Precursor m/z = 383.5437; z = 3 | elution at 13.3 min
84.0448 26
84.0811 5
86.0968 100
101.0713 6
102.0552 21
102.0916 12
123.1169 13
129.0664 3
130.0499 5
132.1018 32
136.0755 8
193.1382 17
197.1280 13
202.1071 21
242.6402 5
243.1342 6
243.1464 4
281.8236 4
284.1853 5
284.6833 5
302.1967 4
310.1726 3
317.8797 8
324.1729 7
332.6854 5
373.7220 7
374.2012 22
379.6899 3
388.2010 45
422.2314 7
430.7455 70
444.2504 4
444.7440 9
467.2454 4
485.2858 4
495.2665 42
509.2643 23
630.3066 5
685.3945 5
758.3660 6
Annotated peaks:
mz,ion
132.1018,y1 +I
242.6402,b4(2+)
324.1729,b5(2+) +Y
388.2010,b6(2+) +Q
444.7440,b7(2+) +L
509.2643,b8(2+) +E
243.1342,y2-H2O
467.2454,b4-NH3
630.3066,b5-NH3
758.3660,b6-NH3
379.6899,b6-NH3(2+)
84.0448,immonium E-H2O
86.0968,immonium L/I
101.0713,immonium Q
102.0552,immonium E
136.0755,immonium Y
Sequences that fit:
  GRNRYQLEI, 99%
Modifications: none
Molecular formula: C49H81N17O15
Cleavages seen: 5 of 8
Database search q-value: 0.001
Neutral mass: 1147.609 Da
Order not shown by the fragments: G1-R4

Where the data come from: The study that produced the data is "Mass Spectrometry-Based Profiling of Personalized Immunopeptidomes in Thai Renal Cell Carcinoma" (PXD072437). The sample derives from Homo sapiens. Immunopeptidomes of renal cell carcinoma tumours from 13 patients were profiled to find tumour-specific HLA class I ligands and neoantigens. Patient exome sequencing gave personalised protein databases. Peptides were identified by database search and de novo sequencing, and each tumour's peptides were fractionated and run as a fraction series. The sample: material: kidney tumour tissue; clinical group: renal cell carcinoma; extract: HLA class I immunopeptides (W6/32 immunoprecipitation); fraction: 3. Enzyme: none (no digestion step). The instrument in this experiment was Q Exactive HF.